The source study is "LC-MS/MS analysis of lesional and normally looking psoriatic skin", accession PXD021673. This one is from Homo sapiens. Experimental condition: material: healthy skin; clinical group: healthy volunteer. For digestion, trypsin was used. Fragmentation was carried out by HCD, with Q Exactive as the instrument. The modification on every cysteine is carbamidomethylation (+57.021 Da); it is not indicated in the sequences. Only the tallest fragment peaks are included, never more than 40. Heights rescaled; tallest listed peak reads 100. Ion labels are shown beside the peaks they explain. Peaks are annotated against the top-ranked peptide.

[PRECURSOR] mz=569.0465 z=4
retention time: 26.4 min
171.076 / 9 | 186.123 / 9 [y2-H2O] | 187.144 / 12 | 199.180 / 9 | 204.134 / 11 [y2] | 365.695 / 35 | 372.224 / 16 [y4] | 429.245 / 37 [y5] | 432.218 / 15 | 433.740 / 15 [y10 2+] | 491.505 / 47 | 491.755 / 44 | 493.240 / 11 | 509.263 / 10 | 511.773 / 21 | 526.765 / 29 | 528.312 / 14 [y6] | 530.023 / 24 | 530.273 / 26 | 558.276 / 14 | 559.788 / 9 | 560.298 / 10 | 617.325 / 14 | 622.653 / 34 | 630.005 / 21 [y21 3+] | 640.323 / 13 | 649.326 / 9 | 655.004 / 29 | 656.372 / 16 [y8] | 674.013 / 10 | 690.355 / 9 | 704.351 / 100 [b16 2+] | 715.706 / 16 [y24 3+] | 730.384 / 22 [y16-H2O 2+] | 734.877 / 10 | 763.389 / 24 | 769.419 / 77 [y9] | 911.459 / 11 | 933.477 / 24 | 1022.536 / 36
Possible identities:
1. GAAGEPGKAGERGVP(ox)GPP(ox)GAVGPAGK	0.15
2. GAAGEP(ox)GKAGERGVPGPP(ox)GAVGPAGK	0.15
3. none of these	0.70
Localization is not certain.
Observed mass: 2272.157 Da